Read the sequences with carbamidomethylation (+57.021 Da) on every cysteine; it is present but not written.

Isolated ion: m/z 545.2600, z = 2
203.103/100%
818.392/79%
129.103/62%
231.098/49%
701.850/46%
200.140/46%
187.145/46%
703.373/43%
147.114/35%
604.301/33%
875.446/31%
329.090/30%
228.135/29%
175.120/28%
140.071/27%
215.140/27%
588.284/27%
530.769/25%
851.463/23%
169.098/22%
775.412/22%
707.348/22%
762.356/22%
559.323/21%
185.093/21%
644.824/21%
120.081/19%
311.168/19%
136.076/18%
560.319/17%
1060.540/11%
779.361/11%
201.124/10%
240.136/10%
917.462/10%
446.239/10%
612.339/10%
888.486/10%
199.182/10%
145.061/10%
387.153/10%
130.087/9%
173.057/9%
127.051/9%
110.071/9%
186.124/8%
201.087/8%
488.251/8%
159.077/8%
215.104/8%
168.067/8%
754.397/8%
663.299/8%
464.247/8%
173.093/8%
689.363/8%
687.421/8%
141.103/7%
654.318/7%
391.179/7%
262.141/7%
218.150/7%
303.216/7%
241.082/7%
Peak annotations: 147.114 is y1 +K; 262.141 is y2 +D; 391.179 is y3 +E; 604.301 is y5 +NV; 703.373 is y6 +V; 818.392 is y7 +D; 917.462 is y8 +V; 173.057 is b2 +GD; 387.153 is b4 +VD; 129.103 is y1-H2O; 130.087 is y1-NH3; 145.061 is a2
Candidates:
1. GDVDVNVEDK - 90%
Modifications: none
Chemical formula: C44H72N12O20
Theoretical neutral mass: 1088.4986 Da
Mass error: +6.3 ppm
Bonds covered: 7 of 9
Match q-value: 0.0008
Source protein: 1-phosphatidylinositol 4,5-bisphosphate phosphodiesterase gamma-2 (Plcg2, Q8CIH5)
Protein positions: 462-471
Organism: Mus musculus
Observed mass: 1088.505 Da
Residues the ladder does not order: G1-D2, N6-V7

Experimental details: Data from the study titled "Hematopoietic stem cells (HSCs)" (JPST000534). The sample comes from Mus musculus. Proteolytic enzyme: trypsin. Instrument for these spectra: Orbitrap Fusion Lumos.